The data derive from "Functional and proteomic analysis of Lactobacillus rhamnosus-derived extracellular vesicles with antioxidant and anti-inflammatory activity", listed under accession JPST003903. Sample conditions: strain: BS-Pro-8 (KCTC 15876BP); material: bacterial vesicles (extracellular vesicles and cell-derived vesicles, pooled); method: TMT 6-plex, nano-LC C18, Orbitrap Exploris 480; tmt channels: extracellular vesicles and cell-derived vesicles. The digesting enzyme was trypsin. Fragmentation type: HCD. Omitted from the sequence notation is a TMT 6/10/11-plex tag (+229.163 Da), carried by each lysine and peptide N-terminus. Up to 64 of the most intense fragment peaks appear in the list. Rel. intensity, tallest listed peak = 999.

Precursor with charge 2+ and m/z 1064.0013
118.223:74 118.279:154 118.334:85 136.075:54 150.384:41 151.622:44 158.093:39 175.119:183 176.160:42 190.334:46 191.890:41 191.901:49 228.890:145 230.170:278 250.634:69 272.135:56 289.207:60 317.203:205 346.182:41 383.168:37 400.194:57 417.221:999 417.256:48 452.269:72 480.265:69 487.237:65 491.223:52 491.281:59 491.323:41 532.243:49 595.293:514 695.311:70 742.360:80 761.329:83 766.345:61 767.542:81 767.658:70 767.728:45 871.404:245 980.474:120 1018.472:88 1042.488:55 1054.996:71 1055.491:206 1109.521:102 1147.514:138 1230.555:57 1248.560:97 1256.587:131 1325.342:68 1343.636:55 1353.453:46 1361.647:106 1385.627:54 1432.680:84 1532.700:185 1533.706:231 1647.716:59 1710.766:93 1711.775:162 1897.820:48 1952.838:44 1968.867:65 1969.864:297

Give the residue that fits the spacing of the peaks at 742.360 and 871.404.
The gap is 129.044, which matches glutamate (E), residue mass 129.043.

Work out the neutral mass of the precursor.
Computed: 2125.988 Da. Method: (m/z − 1.00728) × 2.

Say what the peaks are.
  417.221 y4
  595.293 b3
  230.170 intact tag
  871.404 b5
  1533.706 y13 M+1
  1055.491 precursor-NH3(2+)
  317.203 b1
  1532.700 y13
  175.119 y1
  1711.775 b12 M+1
  1147.514 b7
  1256.587 y11
  980.474 y9
  1361.647 b9
  1109.521 y10
  1248.560 b8
  1710.766 b12
  1018.472 b6
  1432.680 b10
  742.360 b4
  452.269 a2
  1054.996 precursor-H2O(2+)
  695.311 y6
  480.265 b2
  766.345 y7
  289.207 a1
  1647.716 y14
  1230.555 b8-H2O
  400.194 y4-NH3
  272.135 y2-NH3
  1343.636 b9-H2O
  136.075 imm(Y)
  1385.627 y12
  532.243 y5
  346.182 y3
  158.093 y1-NH3

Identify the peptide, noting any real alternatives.
SYDFEFETLAYDAGNR
Posterior probability: 0.99

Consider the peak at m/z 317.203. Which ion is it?
The peak at m/z 317.203 is assigned to b1, which represents the first residue (S), charge 1+.

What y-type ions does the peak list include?
y1, y3, y4, y5, y6, y7, y9, y10, y11, y12, y13 and y14.

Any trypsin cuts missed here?
Count: 0.

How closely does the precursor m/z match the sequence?
The calculated value is m/z 1063.9971, and the resulting error is +4.0 ppm.